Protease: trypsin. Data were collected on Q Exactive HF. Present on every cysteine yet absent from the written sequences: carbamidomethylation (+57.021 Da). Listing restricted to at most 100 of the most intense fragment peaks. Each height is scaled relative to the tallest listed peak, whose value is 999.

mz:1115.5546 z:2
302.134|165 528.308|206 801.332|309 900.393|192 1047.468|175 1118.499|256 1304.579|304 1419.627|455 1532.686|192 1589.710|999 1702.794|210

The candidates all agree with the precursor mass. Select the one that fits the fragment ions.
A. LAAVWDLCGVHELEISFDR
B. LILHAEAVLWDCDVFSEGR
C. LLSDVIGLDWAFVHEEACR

Answer: C
b and y ions matched in the spectrum: 0 for A, 0 for B and 10 for C.

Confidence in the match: almost certain, 99%
Fragment matches: 302.13 [internal-SDV]; 528.31 [b5]; 801.33 [y6]; 900.39 [y7]; 1047.47 [y8]; 1118.50 [y9]; 1304.58 [y10]; 1419.63 [y11]; 1532.69 [y12]; 1589.71 [y13]; 1702.79 [y14]